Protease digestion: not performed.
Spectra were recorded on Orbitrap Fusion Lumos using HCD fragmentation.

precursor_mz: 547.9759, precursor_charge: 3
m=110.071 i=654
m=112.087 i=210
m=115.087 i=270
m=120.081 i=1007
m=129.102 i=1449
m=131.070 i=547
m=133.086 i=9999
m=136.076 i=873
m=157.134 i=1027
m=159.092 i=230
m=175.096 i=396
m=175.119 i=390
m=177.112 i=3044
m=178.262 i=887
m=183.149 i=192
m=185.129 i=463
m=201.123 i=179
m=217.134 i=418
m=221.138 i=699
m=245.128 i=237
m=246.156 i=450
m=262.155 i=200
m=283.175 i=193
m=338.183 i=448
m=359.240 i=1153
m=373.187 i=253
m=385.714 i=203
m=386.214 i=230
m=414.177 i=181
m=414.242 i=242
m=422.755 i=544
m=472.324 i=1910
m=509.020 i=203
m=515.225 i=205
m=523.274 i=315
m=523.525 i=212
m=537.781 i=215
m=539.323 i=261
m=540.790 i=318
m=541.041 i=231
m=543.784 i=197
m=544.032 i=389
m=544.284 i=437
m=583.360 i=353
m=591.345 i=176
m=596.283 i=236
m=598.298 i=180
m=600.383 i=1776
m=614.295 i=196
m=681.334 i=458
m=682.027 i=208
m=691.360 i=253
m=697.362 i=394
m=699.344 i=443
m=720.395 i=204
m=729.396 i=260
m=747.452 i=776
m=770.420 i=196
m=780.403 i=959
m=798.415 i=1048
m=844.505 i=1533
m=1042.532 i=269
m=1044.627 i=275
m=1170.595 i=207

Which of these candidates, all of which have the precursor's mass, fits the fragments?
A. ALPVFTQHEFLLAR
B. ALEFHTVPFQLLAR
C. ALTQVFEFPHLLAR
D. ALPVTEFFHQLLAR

Pick B, ALEFHTVPFQLLAR. Ion matches (b and y): 7 for A, 17 for B, 8 for C and 9 for D.

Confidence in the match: secure, 99%
Annotation:
y1+: 175.12
y2+: 246.16
y3+: 359.24
y4+: 472.32
y5+: 600.38
y6+: 747.45
y7+: 844.51
y7++: 422.76
y9+: 1044.63
y10++: 591.35
y12++: 729.40
b2+: 185.13
b5+: 598.30
b6+: 699.34
b7+: 798.42
b9+: 1042.53
b10+: 1170.60
y5-NH3+: 583.36
y7-NH3++: 414.24
y12-H2O++: 720.40
b6-H2O+: 681.33
b7-H2O+: 780.40
a2+: 157.13
a7+: 770.42
internal HTV: 338.18
internal PFQ: 373.19
internal EFH: 414.18
internal EFHT: 515.23
imm(H): 110.07
imm(R-NH3): 112.09
imm(F): 120.08